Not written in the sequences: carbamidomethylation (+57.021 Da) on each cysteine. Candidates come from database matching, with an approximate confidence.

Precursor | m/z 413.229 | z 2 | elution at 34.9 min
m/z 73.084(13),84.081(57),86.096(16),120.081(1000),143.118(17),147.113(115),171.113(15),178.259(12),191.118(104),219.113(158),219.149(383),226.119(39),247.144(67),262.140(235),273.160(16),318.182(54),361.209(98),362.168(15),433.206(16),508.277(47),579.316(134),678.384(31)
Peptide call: FVGFLDK [55%]
Observed mass: 824.443 Da
Fragment annotation:
m/z 73.084(13) "unknown",84.081(57) "imm K-NH3",86.096(16) "imm L/I",120.081(1000) "imm F",143.118(17) "unknown",147.113(115) "y1",171.113(15) "unknown",178.259(12) "unknown",191.118(104) "unknown",219.113(158) "unknown",219.149(383) "a2",226.119(39) "unknown",247.144(67) "b2",262.140(235) "y2",273.160(16) "unknown",318.182(54) "int. GFL",361.209(98) "unknown",362.168(15) "unknown",433.206(16) "int. GFLD",508.277(47) "unknown",579.316(134) "y5",678.384(31) "y6"

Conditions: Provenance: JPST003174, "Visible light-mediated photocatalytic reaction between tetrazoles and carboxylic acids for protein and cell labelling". The proteins were cleaved with trypsin. The technique used to fragment the peptides was HCD.